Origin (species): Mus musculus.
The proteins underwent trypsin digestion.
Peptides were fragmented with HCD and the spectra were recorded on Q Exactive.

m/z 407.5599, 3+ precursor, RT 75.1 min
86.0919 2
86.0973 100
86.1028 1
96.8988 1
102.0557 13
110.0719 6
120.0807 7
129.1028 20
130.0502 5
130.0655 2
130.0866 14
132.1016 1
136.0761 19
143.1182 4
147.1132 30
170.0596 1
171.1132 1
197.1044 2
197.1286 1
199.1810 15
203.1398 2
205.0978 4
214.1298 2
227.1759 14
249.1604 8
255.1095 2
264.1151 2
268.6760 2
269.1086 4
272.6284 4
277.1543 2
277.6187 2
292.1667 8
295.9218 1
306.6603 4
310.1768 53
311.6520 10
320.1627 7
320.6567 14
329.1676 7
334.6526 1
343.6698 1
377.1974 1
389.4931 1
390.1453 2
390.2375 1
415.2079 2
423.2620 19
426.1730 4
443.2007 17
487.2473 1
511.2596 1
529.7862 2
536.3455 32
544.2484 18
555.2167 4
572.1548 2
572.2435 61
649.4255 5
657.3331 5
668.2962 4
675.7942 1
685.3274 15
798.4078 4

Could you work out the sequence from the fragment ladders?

Precursor record: m/z 407.5599 | charge 3+ | neutral mass 1219.658 Da.

We read the y series from the C-terminus, starting from water plus a proton (19.018):
y1 147.1132: +128.0954 = K
y2 310.1768: +163.0636 = Y
y3 423.2620: +113.0852 = L/I
y4 536.3455: +113.0835 = L/I
y5 649.4255: +113.0800 = L/I
Last y ion to MH+: 571.24 = residues not identified by this step

In the b series, reading runs from the N-terminus and begins at a proton (1.007):
b2 214.1298: +213.1225 = a gap that could be G + R, or N + V
b4 443.2007: +229.0709 = a gap that could be D + N
b5 572.2435: +129.0428 = E
b6 685.3274: +113.0839 = L/I
b7 798.4078: +113.0804 = L/I
The last b ion falls 404.25 short of MH+ minus water, which corresponds to residues not identified by this step

Result: <gap 213.1225><gap 229.0709>ELLLYK, incomplete where a mass is shown. L = Leu or Ile.

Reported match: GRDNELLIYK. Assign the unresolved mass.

Gap 213.1225 -> GR (213.123)
Gap 229.0709 -> DN (229.070)
Whole peptide: calculated 1219.656 Da, measured 1219.658.

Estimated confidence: 0.99
Labelled peaks: [(86.10, "immonium L/I"), (572.24, "b5"), (310.18, "y2"), (536.35, "y4"), (147.11, "y1"), (129.10, "y1-18"), (136.08, "immonium Y"), (423.26, "y3"), (544.25, "a5"), (443.20, "b4"), (685.33, "b6"), (199.18, "int LL-28"), (130.09, "y1-17"), (227.18, "int LL"), (102.06, "immonium E"), (249.16, "int IY-28"), (292.17, "y2-18"), (657.33, "a6"), (649.43, "y5"), (555.22, "b5-17"), (426.17, "b4-17"), (798.41, "b7"), (668.30, "b6-17"), (197.10, "b2-17"), (277.15, "int IY"), (214.13, "b2"), (268.68, "y4^2"), (277.62, "b5-18^2"), (415.21, "a4"), (390.24, "int LIY"), (334.65, "b6-17^2")]